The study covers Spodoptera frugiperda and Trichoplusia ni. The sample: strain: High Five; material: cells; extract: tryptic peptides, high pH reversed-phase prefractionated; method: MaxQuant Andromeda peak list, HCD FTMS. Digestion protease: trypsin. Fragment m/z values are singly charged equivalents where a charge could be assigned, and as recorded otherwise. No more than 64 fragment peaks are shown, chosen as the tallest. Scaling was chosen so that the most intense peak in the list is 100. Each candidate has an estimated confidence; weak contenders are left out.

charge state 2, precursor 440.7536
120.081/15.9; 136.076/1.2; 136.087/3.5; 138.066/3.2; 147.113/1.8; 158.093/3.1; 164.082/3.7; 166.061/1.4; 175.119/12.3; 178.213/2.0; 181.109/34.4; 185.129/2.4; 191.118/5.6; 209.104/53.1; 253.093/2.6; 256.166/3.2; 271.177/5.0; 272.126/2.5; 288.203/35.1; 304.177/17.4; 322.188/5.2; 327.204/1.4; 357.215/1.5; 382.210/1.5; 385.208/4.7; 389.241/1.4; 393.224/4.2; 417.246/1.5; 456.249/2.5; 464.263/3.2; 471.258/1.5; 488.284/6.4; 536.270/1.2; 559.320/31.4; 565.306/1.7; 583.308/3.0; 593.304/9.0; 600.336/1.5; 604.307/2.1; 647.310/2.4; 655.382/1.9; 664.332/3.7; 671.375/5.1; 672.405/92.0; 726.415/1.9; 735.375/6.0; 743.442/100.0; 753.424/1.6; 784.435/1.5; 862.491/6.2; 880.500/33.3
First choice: HALAAEIR
Chance of being right: 0.99
Mods: none | Elemental formula: C38H65N13O11 | Calculated monoisotopic mass: 879.4926 Da | Mass error: -0.0 ppm | Explained intensity: 85% | Backbone bonds with an ion: 7 of 7 | Precursor neutral mass: 879.493 Da | Order not fixed by the main ion series: none
Assignments: y1-17 at 158.093, y1 at 175.119, a2 at 181.109, internal-AL at 185.129, b2 at 209.104, internal-ALA at 256.166, y2-17 at 271.177, internal-AAE at 272.126, y2 at 288.203, b3-18 at 304.177, b3 at 322.188, internal-ALAA at 327.204, internal-LAAE at 385.208, b4 at 393.224, y3 at 417.246, b5 at 464.263, y4-17 at 471.258, y4 at 488.284, y5 at 559.320, b6 at 593.304, y6-17 at 655.382, y6 at 672.405, y7-17 at 726.415, y7 at 743.442, parent at 880.500